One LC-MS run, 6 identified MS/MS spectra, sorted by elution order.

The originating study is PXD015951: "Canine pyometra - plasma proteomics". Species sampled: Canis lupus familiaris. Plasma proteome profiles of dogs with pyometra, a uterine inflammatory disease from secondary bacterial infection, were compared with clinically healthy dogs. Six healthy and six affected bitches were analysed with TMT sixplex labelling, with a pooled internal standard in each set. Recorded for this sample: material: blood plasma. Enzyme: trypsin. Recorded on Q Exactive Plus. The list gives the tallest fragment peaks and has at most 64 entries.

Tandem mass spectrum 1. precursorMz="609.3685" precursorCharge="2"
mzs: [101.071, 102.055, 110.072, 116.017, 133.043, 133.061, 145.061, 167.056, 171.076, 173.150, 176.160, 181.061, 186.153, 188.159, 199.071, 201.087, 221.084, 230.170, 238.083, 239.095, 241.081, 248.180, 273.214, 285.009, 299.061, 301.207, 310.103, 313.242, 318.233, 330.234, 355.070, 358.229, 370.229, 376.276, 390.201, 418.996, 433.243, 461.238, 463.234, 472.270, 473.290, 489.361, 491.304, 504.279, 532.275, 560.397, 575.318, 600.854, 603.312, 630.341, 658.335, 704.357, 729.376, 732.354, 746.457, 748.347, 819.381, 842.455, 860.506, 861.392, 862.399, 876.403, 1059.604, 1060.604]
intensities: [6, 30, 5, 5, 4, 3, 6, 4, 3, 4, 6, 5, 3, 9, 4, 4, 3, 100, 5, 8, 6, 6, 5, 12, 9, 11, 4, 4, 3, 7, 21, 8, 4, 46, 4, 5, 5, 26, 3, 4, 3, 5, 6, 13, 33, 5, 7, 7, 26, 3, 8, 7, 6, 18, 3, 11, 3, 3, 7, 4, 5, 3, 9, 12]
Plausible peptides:
#1 (+229.16)-QNGEALK(+229.16) (0.95)
Modified residues: a TMT 6/10/11-plex tag on the N-terminus and a TMT 6/10/11-plex tag on K7; Calculated monoisotopic mass: 1216.7181 Da; Precursor error: +3.5 ppm; Intensity explained: 41%; Observed mass: 1216.722 Da
Marked peaks: Imm-Q = 101.07, Imm-E = 102.06, intact tag = 230.17, a1 = 330.23, b1 = 358.23, y1 = 376.28, b2 = 472.27, y2 = 489.36, y3 = 560.40, precursor-NH3^2 = 600.85, a4 = 630.34, b4 = 658.34, b5 = 729.38, y5 = 746.46, b6 = 842.46, y6 = 860.51

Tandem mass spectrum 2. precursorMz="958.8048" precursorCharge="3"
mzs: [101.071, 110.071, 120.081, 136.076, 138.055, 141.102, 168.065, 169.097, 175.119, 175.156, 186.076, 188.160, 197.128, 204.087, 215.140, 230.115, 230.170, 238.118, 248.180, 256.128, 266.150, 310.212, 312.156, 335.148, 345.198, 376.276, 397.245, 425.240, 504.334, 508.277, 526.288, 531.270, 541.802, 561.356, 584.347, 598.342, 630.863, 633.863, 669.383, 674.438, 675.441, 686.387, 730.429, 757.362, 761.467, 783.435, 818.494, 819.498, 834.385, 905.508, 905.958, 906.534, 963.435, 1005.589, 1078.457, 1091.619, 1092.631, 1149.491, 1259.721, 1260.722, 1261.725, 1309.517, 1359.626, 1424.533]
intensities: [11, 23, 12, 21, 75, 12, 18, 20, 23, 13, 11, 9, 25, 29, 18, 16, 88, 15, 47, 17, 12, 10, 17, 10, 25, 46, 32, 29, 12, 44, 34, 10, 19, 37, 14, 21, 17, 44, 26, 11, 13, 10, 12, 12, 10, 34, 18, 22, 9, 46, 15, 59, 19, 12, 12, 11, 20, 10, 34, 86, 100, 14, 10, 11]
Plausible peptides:
#1 (+229.16)-DWRPALNLAALDC(+57.02)ADETNNAVC(+57.02)R (0.99)
Modified residues: a TMT 6/10/11-plex tag on the N-terminus, carbamidomethylation on C13 and carbamidomethylation on C22; Calculated monoisotopic mass: 2873.3752 Da; Precursor error: +6.1 ppm; Intensity explained: 24%; Observed mass: 2873.393 Da
Marked peaks: y1 = 175.12, intact tag = 230.17, y2 = 335.15, b1 = 345.20, b2 = 531.27, b7^2 = 541.80, b8^2 = 598.34, b9^2 = 633.86, b10^2 = 669.38, b12^2 = 783.44, y7 = 834.39, y8 = 963.44, y9 = 1078.46, y10 = 1149.49, y11 = 1309.52, y12 = 1424.53

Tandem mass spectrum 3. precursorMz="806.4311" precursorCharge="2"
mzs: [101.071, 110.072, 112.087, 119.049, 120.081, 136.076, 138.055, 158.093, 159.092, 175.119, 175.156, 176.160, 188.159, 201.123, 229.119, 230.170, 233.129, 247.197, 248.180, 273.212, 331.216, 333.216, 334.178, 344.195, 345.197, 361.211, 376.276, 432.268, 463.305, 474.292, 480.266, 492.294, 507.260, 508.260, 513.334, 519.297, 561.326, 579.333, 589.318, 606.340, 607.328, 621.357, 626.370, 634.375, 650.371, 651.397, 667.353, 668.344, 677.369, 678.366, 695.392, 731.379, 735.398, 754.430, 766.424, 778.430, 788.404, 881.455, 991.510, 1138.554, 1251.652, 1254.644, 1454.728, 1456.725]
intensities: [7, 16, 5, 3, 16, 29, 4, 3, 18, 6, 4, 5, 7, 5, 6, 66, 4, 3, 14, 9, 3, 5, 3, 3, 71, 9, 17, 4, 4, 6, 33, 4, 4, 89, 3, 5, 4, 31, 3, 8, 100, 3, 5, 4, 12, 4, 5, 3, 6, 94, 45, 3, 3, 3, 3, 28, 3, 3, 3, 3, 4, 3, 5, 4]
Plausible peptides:
#1 (+229.16)-MLFNQQELFGR (0.90)
Modified residues: a TMT 6/10/11-plex tag on the N-terminus; Calculated monoisotopic mass: 1610.8442 Da; Precursor error: +2.1 ppm; Intensity explained: 16%; Observed mass: 1610.848 Da
Marked peaks: Imm-Q = 101.07, Imm-R-NH3 = 112.09, Imm-F = 120.08, y1-NH3 = 158.09, y1 = 175.12, intact tag = 230.17, a1 = 333.22, b1 = 361.21, b2 = 474.29, y4 = 492.29, b3 = 621.36, y6-H2O = 731.38, b4 = 735.40, b6 = 991.51, y9 = 1138.55, y10 = 1251.65

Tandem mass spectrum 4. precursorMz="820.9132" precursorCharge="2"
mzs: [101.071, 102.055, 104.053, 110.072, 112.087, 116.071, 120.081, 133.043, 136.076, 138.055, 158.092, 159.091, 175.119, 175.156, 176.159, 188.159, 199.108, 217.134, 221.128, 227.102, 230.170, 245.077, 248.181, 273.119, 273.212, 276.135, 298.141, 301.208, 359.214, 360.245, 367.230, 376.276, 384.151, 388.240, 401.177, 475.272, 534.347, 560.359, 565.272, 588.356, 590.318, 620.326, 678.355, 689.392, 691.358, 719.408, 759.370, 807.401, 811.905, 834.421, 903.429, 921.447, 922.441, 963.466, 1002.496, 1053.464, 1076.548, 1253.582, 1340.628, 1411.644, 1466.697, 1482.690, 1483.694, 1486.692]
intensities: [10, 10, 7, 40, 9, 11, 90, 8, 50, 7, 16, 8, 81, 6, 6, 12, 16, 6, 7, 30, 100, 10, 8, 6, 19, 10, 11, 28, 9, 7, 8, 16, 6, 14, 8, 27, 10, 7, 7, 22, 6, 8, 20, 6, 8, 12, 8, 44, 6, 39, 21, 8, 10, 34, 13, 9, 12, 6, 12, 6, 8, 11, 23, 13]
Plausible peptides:
#1 (+229.16)-ASSIMDELFQDR (0.99)
Modified residues: a TMT 6/10/11-plex tag on the N-terminus; Calculated monoisotopic mass: 1639.8079 Da; Precursor error: +2.4 ppm; Intensity explained: 61%; Observed mass: 1639.812 Da
Marked peaks: Imm-Q = 101.07, Imm-E = 102.06, Imm-M = 104.05, Imm-R-NH3 = 112.09, Imm-F = 120.08, y1-NH3 = 158.09, y1 = 175.12, intact tag = 230.17, DE internal = 245.08, y2-NH3 = 273.12, a1 = 273.21, FQ internal = 276.14, b1 = 301.21, a2 = 360.25, b2 = 388.24, y3-NH3 = 401.18, b3 = 475.27, a4 = 560.36, y4 = 565.27, b4 = 588.36, y5 = 678.36, y6 = 807.40, precursor-H2O^2 = 811.91, b6 = 834.42, b7 = 963.47, y8 = 1053.46, b8 = 1076.55, y10 = 1253.58, y11 = 1340.63, b11 = 1466.70

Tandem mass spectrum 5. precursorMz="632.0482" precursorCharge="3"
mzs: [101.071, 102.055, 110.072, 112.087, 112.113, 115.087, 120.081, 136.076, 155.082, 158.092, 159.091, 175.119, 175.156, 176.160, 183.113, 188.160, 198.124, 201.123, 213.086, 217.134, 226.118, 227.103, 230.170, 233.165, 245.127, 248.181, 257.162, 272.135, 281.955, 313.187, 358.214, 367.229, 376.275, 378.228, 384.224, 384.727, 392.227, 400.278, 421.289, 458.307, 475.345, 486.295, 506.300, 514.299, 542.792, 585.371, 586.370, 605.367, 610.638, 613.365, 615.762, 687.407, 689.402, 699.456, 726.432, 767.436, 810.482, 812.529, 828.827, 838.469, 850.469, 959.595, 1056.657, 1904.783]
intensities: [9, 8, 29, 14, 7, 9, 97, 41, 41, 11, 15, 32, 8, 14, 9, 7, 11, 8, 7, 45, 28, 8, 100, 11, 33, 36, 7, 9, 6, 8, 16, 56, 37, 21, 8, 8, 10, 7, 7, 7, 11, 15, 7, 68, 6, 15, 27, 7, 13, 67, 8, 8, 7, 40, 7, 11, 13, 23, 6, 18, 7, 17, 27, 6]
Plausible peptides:
#1 (+229.16)-HFVPGAPFLLQALVR (0.99)
Modified residues: a TMT 6/10/11-plex tag on the N-terminus; Calculated monoisotopic mass: 1893.1192 Da; Precursor error: +1.9 ppm; Intensity explained: 70%; Observed mass: 1893.123 Da
Marked peaks: Imm-Q = 101.07, Imm-H = 110.07, Imm-R-NH3 = 112.09, Imm-F = 120.08, PG internal = 155.08, y1-NH3 = 158.09, y1 = 175.12, PF-CO internal = 217.13, PGA internal = 226.12, intact tag = 230.17, PF internal = 245.13, y2-NH3 = 257.16, LQA internal = 313.19, PFL internal = 358.21, b1 = 367.23, b5^2 = 384.22, b5^2 M+1 = 384.73, y4 = 458.31, a2 = 486.30, b2 = 514.30, a3 = 585.37, y5 = 586.37, b3 = 613.37, y6 = 699.46, b5 = 767.44, a6 = 810.48, y7 = 812.53, b6 = 838.47, y8 = 959.60, y9 = 1056.66

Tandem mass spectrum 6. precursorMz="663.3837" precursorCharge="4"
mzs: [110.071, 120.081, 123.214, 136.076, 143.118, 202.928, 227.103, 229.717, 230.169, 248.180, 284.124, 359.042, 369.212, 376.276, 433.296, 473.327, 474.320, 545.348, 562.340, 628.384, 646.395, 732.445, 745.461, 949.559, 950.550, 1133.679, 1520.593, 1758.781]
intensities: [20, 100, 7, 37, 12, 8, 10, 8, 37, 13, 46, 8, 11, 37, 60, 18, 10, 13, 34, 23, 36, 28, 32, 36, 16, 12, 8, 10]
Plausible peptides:
#1 (+229.16)-TTLTVFGLAPADLFEIGLEGK(+229.16) (0.90)
Modified residues: a TMT 6/10/11-plex tag on the N-terminus and a TMT 6/10/11-plex tag on K21; Calculated monoisotopic mass: 2649.5035 Da; Precursor error: +0.8 ppm; Intensity explained: 72%; Observed mass: 2649.506 Da
Marked peaks: Imm-F = 120.08, intact tag = 230.17, PAD internal = 284.12, y1 = 376.28, y2 = 433.30, b3 = 545.35, y3 = 562.34, b4-H2O = 628.38, b4 = 646.40, y5 = 732.45, b5 = 745.46, b7 = 949.56, b9 = 1133.68